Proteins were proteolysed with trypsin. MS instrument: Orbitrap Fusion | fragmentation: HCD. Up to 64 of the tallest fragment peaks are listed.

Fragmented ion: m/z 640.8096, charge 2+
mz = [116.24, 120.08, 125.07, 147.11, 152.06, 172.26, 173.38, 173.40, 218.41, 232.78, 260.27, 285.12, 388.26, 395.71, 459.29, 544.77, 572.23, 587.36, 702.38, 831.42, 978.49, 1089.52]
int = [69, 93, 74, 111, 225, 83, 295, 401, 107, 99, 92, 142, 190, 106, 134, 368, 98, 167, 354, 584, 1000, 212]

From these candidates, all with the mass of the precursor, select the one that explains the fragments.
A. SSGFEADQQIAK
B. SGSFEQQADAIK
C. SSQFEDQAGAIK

Which one? C, SSQFEDQAGAIK. Matched b and y ions: 4 for A, 1 for B and 6 for C.

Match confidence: 0.99
Assigned peaks: imm. F (120.08) | y1 (147.11) | b3-H2O (285.12) | y4 (388.26) | y5 (459.29) | y10-H2O^2 (544.77) | y7 (702.38) | y8 (831.42) | y9 (978.49) | y10-NH3 (1089.52)